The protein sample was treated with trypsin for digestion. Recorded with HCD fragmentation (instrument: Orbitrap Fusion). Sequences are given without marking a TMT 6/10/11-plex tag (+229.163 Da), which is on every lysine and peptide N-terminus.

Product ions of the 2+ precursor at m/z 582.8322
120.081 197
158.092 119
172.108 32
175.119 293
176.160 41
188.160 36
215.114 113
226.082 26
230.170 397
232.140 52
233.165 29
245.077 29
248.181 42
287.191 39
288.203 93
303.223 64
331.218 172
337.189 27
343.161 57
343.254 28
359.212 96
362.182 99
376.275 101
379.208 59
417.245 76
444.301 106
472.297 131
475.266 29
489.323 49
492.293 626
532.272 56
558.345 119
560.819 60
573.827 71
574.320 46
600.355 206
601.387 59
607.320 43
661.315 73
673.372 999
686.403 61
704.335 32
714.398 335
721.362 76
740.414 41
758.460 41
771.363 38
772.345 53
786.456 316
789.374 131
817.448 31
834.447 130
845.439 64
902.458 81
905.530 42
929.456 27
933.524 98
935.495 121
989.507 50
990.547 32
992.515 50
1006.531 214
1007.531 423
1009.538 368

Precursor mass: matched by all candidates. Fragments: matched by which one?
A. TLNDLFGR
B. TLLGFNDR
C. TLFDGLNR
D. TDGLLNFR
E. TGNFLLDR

Answer: A
Totals of matched b and y ions: 14 for A, 6 for B, 6 for C, 4 for D and 4 for E.

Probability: 0.99
Peak assignments: Imm-F at 120.081; y1-NH3 at 158.092; y1 at 175.119; y2-NH3 at 215.114; tag ion at 230.170; y2 at 232.140; a1 at 303.223; b1 at 331.218; int LND at 343.161; y3-NH3 at 362.182; y3 at 379.208; b2 at 444.301; y4-NH3 at 475.266; y4 at 492.293; b3 at 558.345; p-H2O++ at 573.827; p-NH3++ at 574.320; y5 at 607.320; b4 at 673.372; y6-NH3 at 704.335; y6 at 721.362; a5 at 758.460; b5 at 786.456; y7 at 834.447; a6 at 905.530; b6 at 933.524; b7 at 990.547
Likely also present: ELQNMLQEDELR, 3+, precursor 582.97. Ions: y2 at 288.203; y3 at 417.245; b2 at 472.297; y4 at 532.272; b3 at 600.355; y5 at 661.315; b4 at 714.398; y6 at 789.374; b5 at 845.439; y7 at 902.458